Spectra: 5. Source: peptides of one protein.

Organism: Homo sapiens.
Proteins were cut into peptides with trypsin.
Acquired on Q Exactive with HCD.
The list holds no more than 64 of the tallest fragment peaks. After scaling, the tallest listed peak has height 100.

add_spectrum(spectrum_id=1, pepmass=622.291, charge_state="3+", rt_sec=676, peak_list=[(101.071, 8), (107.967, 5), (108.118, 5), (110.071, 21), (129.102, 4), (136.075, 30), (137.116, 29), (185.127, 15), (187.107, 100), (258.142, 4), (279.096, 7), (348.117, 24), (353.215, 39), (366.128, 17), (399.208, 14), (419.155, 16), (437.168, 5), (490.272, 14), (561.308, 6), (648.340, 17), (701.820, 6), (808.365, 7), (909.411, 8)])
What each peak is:
185.13 y1
353.22 y3
490.27 y4
561.31 y5
648.34 y6
808.37 y7
909.41 y8
399.21 b3
101.07 imm Q
110.07 imm H
ID: K[+8.0142]FDPM[+15.9949]GQQTC[+57.0215]SAHPAR[+10.0083] (prob. 0.98)

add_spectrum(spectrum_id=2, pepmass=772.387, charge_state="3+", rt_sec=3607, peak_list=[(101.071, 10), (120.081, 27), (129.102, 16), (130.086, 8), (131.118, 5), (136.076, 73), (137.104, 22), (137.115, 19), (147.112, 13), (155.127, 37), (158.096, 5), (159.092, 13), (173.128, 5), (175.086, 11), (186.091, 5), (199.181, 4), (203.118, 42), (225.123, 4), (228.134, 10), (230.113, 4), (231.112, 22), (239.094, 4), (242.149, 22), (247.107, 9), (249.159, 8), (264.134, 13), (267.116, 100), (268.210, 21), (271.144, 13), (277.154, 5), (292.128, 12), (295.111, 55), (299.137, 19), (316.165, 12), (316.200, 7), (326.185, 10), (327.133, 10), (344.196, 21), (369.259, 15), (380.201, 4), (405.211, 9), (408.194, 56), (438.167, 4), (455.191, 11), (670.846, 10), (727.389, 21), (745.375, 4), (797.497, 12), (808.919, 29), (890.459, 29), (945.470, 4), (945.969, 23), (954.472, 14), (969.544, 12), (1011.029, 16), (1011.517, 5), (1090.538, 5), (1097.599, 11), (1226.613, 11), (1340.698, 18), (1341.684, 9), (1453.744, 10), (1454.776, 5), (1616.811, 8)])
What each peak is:
155.13 y1
268.21 y2
369.26 y3
316.20 y5++
797.50 y6
969.54 y8
1097.60 y9
1340.70 y11
670.85 y11++
727.39 y12++
1616.81 y13
808.92 y13++
890.46 y14++
954.47 y15++
1011.03 y16++
295.11 b2
408.19 b3
137.12 y1-H2O
945.47 y15-H2O++
945.97 y15-NH3++
231.11 b2-CH4SO
344.20 b3-CH4SO
267.12 a2
380.20 a3
228.13 int LN
242.15 int LQ
249.16 int YL-CO
264.13 int QY-CO
277.15 int YL
292.13 int QY
299.14 int YY-CO
327.13 int YY
405.21 int LQY
455.19 int QYY
101.07 imm Q
120.08 imm F
136.08 imm Y
ID: M[+15.9949]FLQYYLNEQGDR[+10.0083]VYTLK[+8.0142] (prob. 0.99)

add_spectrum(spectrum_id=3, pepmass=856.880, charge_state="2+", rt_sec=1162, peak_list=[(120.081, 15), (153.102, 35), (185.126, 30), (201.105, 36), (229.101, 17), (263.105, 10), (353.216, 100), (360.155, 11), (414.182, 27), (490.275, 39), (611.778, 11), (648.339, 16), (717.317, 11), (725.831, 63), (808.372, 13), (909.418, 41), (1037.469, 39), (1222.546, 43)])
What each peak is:
185.13 y1
353.22 y3
490.28 y4
648.34 y6
808.37 y7
909.42 y8
1037.47 y9
1222.55 y11
611.78 y11++
725.83 y13++
263.11 b2
360.16 b3
717.32 y13-NH3++
201.11 int PM-CO
229.10 int PM
414.18 int PMGQ
120.08 imm F
ID: FDPMGQQTC[+57.0215]SAHPAR[+10.0083] (prob. 0.99)

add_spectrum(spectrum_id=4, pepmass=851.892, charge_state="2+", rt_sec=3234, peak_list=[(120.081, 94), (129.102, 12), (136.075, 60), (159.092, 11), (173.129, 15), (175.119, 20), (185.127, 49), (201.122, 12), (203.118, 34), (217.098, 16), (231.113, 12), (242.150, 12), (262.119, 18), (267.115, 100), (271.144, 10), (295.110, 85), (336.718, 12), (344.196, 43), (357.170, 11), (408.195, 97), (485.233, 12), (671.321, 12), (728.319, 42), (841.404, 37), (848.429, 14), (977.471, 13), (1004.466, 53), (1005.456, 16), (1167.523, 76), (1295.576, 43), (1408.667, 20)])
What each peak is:
185.13 y1
357.17 y3
485.23 y4
728.32 y6
841.40 y7
1004.47 y8
1167.52 y9
1295.58 y10
1408.67 y11
295.11 b2
408.20 b3
231.11 b2-CH4SO
344.20 b3-CH4SO
267.12 a2
242.15 int LQ
120.08 imm F
136.08 imm Y
ID: M[+15.9949]FLQYYLNEQGDR[+10.0083] (prob. 0.99)

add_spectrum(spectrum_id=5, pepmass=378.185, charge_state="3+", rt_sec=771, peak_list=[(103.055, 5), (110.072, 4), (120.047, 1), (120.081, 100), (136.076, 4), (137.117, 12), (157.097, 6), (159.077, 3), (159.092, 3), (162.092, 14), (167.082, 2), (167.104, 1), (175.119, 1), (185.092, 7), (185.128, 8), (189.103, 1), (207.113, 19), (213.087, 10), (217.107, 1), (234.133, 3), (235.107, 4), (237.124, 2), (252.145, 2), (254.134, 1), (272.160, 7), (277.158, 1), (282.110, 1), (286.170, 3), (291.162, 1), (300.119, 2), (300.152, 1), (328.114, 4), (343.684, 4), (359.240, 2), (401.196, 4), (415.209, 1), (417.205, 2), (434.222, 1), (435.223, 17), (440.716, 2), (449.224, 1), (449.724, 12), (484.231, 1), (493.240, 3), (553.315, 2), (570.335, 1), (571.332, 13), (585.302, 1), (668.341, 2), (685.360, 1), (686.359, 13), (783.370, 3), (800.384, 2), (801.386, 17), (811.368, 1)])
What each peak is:
185.13 y1
272.16 y2
435.22 y3
571.33 y4
286.17 y4++
686.36 y5
343.68 y5++
801.39 y6
401.20 y6++
449.72 y7++
300.15 y7+++
493.24 y8++
235.11 b2
783.37 y6-H2O
440.72 y7-H2O++
484.23 y8-H2O++
207.11 a2
157.10 int SP-CO
167.08 int SP-H2O
185.09 int SP
213.09 int PD
252.15 int DK[+8.0142]
282.11 int SPD-H2O
300.12 int SPD
328.11 int PDD
415.21 int DK[+8.0142]Y
120.08 imm F
136.08 imm Y
ID: FSPDDK[+8.0142]YSR[+10.0083] (prob. 0.99)

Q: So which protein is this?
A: H/ACA ribonucleoprotein complex subunit 3 (NOP10, Q9NPE3).

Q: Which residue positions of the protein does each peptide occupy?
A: MFLQYYLNEQGDR (1-13), MFLQYYLNEQGDRVYTLK (1-18), KFDPMGQQTCSAHPAR (19-34), FDPMGQQTCSAHPAR (20-34), FSPDDKYSR (35-43).

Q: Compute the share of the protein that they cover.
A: A total of 43 of 64 residues (67%).